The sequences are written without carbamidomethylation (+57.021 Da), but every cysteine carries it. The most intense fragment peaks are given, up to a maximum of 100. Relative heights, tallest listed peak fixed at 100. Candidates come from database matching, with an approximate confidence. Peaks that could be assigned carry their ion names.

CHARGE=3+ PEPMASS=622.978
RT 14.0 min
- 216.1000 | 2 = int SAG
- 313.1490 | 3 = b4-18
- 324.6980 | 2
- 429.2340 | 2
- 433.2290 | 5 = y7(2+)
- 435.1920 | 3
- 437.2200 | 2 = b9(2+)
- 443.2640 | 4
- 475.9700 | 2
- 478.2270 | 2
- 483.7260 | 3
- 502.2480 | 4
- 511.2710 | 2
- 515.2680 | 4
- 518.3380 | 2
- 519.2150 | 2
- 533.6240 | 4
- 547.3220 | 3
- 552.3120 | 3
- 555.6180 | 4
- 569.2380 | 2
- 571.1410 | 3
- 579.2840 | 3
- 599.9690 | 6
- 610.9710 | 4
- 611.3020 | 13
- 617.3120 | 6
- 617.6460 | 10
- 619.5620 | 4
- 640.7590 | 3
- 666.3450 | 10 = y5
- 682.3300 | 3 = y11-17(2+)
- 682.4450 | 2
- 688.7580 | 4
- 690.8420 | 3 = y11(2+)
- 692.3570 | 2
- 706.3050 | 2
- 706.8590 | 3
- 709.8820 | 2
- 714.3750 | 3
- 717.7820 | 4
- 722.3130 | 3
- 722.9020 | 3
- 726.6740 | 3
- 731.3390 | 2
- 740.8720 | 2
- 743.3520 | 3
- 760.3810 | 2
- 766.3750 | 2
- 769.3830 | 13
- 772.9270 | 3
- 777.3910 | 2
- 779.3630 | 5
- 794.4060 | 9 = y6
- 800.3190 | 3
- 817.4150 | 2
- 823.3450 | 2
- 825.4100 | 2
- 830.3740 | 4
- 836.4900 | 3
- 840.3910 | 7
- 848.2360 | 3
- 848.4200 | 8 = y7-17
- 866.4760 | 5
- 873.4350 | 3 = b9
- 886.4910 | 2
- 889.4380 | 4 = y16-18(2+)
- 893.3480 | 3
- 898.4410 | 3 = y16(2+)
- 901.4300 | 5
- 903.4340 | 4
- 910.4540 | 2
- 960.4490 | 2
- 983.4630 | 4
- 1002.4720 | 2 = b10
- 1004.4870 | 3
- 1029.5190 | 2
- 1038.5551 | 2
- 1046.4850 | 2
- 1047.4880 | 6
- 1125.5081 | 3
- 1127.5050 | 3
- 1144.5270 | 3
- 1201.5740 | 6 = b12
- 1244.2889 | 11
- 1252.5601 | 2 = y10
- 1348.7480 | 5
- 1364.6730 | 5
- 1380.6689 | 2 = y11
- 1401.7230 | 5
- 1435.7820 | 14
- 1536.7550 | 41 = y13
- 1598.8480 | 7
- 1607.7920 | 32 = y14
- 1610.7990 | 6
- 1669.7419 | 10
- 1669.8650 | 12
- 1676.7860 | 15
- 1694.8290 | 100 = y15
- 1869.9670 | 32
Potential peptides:
1. ATSAGVKEQ[Deamidated]EAQNYLEK	high
Chemical formula: C79H127N21O31
Theoretical neutral mass: 1865.9007 Da
Matched intensity: 40%
Cleavages seen: 10 of 16
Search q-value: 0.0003
Precursor neutral mass: 1865.912 Da
Stretches of unproven order: G5-V6, E8-Q9, N13-K17

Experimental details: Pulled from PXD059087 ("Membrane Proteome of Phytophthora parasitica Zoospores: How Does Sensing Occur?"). The sample analysed here came from Phytophthora nicotianae. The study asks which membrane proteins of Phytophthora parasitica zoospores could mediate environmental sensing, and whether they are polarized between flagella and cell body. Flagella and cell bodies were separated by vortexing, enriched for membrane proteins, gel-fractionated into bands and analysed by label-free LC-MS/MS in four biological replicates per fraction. Digest: trypsin. MS used: timsTOF Pro.